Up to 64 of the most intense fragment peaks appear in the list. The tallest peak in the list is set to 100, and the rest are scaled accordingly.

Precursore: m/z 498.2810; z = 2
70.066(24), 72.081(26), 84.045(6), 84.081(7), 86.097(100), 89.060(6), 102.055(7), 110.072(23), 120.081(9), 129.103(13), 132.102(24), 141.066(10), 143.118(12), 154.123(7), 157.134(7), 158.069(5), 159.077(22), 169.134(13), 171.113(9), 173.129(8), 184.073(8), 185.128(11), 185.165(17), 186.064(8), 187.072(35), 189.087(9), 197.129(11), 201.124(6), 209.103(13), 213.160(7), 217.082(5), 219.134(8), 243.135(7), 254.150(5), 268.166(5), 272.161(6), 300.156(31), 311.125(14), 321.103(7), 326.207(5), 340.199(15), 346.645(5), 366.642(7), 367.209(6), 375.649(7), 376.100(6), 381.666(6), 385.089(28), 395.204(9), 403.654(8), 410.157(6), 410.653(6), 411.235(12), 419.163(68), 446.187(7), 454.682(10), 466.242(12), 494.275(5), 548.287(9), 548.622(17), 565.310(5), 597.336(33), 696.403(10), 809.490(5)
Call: GELVSVAHAL - very high, 99%
Elemental formula: C44H74N12O14; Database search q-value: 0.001; Protein: Protein PBDC1 (PBDC1, Q9BVG4)
Fragment matches:
72.081,immonium V
84.045,immonium E-H2O
86.097,immonium L/I
102.055,immonium E
110.072,immonium H
132.102,y1
143.118,int(VA-CO)
159.077,a2
171.113,int(VA)
185.128,y2-H2O
185.165,int(LV-CO)
187.072,b2
209.103,int(AH)
213.160,int(LV)
243.135,int(EL)
272.161,a3
300.156,b3
340.199,y3
395.204,int(SVAH)
411.235,y4
597.336,y6
696.403,y7
809.490,y8

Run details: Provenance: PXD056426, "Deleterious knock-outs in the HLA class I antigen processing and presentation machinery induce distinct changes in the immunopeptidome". Sample organism: Homo sapiens. Experimental condition: strain: HAP1; material: cultured cells; extract: HLA class I immunopeptides (W6/32 immunoprecipitation). Digestion: none; peptides measured without protease treatment. Instrument and fragmentation method: Q Exactive HF, HCD.